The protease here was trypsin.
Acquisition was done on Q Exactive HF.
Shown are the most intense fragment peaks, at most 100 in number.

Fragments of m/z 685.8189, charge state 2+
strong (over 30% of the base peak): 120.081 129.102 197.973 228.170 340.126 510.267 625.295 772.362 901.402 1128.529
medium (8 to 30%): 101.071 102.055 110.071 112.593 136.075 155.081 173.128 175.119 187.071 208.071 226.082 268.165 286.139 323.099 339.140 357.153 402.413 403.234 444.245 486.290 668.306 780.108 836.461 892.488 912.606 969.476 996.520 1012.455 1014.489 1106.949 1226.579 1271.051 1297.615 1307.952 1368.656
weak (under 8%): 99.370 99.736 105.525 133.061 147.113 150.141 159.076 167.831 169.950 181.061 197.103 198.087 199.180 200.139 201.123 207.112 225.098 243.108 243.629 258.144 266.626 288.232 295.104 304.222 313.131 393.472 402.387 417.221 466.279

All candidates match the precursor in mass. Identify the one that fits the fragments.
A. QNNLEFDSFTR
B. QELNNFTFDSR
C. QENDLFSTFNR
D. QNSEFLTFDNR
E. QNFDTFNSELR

QNNLEFDSFTR, option A.

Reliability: confident, 99%
Peak labels: 101.071: a1 | 102.055: imm(E) | 120.081: imm(F) | 175.119: y1 | 225.098: b2-H2O | 226.082: b2-NH3 | 243.108: b2 | 339.140: b3-H2O | 340.126: b3-NH3 | 357.153: b3 | 510.267: y4 | 625.295: y5 | 772.362: y6 | 901.402: y7 | 1014.489: y8 | 1128.529: y9